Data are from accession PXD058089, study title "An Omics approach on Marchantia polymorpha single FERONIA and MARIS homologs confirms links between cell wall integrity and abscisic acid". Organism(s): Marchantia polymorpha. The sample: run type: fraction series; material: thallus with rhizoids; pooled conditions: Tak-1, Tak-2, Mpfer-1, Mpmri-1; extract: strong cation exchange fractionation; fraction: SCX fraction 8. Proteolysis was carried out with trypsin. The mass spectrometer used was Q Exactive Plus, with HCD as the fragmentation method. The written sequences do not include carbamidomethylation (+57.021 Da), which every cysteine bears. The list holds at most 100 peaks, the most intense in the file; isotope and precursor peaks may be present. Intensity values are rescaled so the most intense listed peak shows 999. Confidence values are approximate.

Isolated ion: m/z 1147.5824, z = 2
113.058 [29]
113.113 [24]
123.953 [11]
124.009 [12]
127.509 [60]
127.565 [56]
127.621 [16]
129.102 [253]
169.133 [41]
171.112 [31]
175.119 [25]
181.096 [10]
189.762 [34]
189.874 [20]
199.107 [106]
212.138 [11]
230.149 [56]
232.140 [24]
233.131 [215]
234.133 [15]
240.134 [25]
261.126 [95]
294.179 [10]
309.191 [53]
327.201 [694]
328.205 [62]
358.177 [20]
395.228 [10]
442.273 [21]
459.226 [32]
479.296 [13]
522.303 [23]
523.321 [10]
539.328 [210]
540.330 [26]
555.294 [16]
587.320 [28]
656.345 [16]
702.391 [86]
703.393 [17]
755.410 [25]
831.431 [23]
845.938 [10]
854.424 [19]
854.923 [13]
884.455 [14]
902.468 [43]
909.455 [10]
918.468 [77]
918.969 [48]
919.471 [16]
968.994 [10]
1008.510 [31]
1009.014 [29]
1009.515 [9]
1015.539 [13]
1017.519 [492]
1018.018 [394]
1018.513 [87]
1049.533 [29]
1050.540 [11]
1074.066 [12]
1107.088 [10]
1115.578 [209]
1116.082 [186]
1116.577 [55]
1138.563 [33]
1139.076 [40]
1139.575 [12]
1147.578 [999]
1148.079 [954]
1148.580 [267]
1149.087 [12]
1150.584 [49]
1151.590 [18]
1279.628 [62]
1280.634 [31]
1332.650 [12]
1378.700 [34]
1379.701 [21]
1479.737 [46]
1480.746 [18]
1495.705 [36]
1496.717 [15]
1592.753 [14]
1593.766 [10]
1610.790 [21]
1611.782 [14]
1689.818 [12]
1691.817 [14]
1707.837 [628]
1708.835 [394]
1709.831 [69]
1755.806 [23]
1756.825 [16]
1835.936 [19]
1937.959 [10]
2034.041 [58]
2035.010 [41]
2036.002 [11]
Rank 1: M(ox)IPTKPMTVETFAEYPPLGR
Estimated confidence: 99%
PTMs: oxidation on M1 | Error: +0.7 ppm | Share of listed intensity explained: 90% | Backbone bonds with an ion: 18 of 19 | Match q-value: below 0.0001 | Measured neutral mass: 2293.150 Da | Order taken from the database: P17-L18
What each peak is: int(LG) at 171.112 | y1 at 175.119 | int(PT-H2O) at 181.096 | int(PT) at 199.107 | int(TK-H2O) at 212.138 | int(TK) at 230.149 | y2 at 232.140 | a2 at 233.131 | a2 13C at 234.133 | b2 at 261.126 | b3-CH4SO at 294.179 | int(PTK-H2O) at 309.191 | int(PTK) at 327.201 | int(PTK) 13C at 328.205 | b3 at 358.177 | b4-CH4SO at 395.228 | y4 at 442.273 | b4 at 459.226 | y5-NH3 at 522.303 | b5-CH4SO at 523.321 | y5 at 539.328 | y5 13C at 540.330 | int(PTKPM) at 555.294 | b5 at 587.320 | int(PTKPMT) at 656.345 | y6 at 702.391 | y6 13C at 703.393 | y7 at 831.431 | y15++ at 854.424 | y15++ 13C at 854.923 | y8-H2O at 884.455 | y8 at 902.468 | y16-H2O++ at 909.455 | y16++ at 918.468 | y16++ 13C at 918.969 | y16++ 13C2 at 919.471 | y17++ at 968.994 | y18-H2O++ at 1008.510 | y18-H2O++ 13C at 1009.014 | y18-H2O++ 13C2 at 1009.515 | b9 at 1015.539 | y18++ at 1017.519 | y18++ 13C at 1018.018 | y18++ 13C2 at 1018.513 | y9 at 1049.533 | y9 13C at 1050.540 | y19++ at 1074.066 | parent-CH4SO++ at 1115.578 | parent-CH4SO++ 13C at 1116.082 | parent-CH4SO++ 13C2 at 1116.577 | parent-H2O++ at 1138.563 | parent++ at 1147.578 | parent++ 13C at 1148.079 | parent++ 13C2 at 1148.580 | parent++ 13C3 at 1149.087 | y10 at 1150.584 | y10 13C at 1151.590 | y11 at 1279.628 | y11 13C at 1280.634 | y12 at 1378.700 | y12 13C at 1379.701 | y13 at 1479.737 | y13 13C at 1480.746 | b14 at 1592.753 | b14 13C at 1593.766 | y14 at 1610.790 | y14 13C at 1611.782 | y15-H2O at 1689.818 | y15 at 1707.837 | y15 13C at 1708.835 | y15 13C2 at 1709.831 | b15 at 1755.806 | y16 at 1835.936 | y18 at 2034.041